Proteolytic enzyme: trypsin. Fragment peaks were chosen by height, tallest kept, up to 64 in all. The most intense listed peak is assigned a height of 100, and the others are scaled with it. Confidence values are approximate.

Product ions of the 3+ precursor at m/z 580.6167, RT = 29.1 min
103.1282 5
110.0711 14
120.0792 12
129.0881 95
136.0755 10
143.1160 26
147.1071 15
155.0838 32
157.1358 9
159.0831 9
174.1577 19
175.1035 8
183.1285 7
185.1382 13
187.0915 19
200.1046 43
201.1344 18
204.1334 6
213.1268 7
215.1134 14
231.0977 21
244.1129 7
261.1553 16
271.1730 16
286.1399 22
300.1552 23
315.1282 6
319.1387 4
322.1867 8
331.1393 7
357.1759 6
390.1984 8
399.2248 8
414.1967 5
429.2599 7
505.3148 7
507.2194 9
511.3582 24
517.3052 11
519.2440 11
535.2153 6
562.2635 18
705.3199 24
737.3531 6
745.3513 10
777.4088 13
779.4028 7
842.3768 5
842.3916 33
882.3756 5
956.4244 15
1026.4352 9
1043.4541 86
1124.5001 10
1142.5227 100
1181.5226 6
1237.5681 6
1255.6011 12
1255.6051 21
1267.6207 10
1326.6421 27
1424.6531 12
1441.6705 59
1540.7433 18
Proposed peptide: AGAVDAIVSNHWEEGGK (almost certain, 99%)
Mods: none; Chemical formula: C75H114N22O26; Theoretical neutral mass: 1738.8275 Da; Mass error: +0.5 ppm; Bond coverage: 13 of 16; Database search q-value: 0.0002; Precursor neutral mass: 1738.828 Da; Order not fixed by the main ion series: A1-A3, G16-K17
Fragment ions: 204.1334 = y2+, 261.1553 = y3+, 390.1984 = y4+, 519.2440 = y5+, 705.3199 = y6+, 842.3768 = y7+, 956.4244 = y8+, 1043.4541 = y9+, 1142.5227 = y10+, 1255.6051 = y11+, 1326.6421 = y12+, 1441.6705 = y13+, 1540.7433 = y14+, 200.1046 = b3+, 414.1967 = b5+, 187.0915 = y4-NH3++, 1026.4352 = y9-NH3+, 1124.5001 = y10-H2O+, 1424.6531 = y13-NH3+, 286.1399 = internal AVD, 300.1552 = internal DAI, 357.1759 = internal AVDA, 399.2248 = internal VDAI, 110.0711 = imm H